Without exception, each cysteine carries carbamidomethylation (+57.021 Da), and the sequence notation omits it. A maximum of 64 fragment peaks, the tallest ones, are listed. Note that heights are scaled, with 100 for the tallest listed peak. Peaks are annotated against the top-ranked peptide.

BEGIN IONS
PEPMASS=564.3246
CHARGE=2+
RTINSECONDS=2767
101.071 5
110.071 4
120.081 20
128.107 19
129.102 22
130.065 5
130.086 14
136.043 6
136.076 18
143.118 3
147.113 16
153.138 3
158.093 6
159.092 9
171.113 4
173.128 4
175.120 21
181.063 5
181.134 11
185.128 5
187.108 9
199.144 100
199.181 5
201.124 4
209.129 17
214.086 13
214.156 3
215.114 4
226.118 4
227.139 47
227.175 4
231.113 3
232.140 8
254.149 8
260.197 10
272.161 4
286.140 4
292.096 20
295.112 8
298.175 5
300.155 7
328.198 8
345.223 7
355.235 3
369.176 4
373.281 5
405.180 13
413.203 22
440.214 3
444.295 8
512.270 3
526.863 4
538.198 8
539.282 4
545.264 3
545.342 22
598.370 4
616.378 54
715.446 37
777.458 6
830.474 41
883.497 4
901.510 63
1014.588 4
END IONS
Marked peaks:
y1	175.120
y2	232.140
y3	345.223
y4	444.295
y5	545.342
y6	616.378
y7	715.446
y8	830.474
y9	901.510
y10	1014.588
b2	227.139
b3	298.175
b4	413.203
b5	512.270
y1-NH3	158.093
y2-NH3	215.114
y3-NH3	328.198
y6-H2O	598.370
y9-H2O	883.497
b2-H2O	209.129
a2	199.144
int(VA-CO)	143.118
int(VA)	171.113
int(TV-CO)	173.128
int(LA)	185.128
int(TV)	201.124
int(VAT-H2O)	254.149
int(VAT)	272.161
int(ADV)	286.140
int(LAD)	300.155
Candidate peptides:
- (+42.01)-ALADVATVLGR	0.99
Mods: acetylation on the N-terminus
Theoretical neutral mass: 1126.6346 Da
Intensity explained: 65%
Protein match: Nicastrin (NCSTN, Q92542)
Species: Homo sapiens
Order not shown by the fragments: none

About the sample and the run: The sample was taken from Homo sapiens. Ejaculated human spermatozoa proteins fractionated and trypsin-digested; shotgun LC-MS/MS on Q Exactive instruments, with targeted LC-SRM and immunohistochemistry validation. The sample: material: ejaculated spermatozoa. Digestion: trypsin. The spectra were recorded with HCD fragmentation.